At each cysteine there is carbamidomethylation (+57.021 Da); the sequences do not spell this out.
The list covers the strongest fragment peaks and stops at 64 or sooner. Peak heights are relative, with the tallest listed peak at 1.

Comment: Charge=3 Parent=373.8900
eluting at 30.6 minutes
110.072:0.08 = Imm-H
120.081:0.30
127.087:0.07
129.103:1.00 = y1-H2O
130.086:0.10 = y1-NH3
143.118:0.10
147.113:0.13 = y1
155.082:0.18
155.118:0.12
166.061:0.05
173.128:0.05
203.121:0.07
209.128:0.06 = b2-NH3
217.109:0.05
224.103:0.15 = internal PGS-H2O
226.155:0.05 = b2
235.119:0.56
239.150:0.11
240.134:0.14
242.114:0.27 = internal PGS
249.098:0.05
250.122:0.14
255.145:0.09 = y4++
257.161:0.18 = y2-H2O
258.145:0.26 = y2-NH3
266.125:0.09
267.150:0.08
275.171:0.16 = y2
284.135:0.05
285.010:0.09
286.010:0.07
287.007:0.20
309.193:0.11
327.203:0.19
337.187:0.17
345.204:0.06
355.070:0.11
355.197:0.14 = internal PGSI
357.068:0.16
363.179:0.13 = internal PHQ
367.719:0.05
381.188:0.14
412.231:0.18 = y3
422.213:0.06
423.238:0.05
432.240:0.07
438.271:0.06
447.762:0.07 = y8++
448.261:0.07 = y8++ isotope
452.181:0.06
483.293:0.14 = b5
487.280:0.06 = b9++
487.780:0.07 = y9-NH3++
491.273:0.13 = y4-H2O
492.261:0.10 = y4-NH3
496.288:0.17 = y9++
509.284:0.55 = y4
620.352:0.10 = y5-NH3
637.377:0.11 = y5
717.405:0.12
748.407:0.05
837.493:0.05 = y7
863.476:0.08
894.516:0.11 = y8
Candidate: KPGSIKPHQK
How sure: good, 90%
Mods: none; Chemical formula: C50H86N16O13; Share of listed intensity explained: 53%; Bond coverage: 8 of 9; Organism: Homo sapiens; Precursor neutral mass: 1118.648 Da; Stretches of unproven order: S4-I5

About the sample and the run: The sample derives from Homo sapiens. Fragmentation mode: HCD.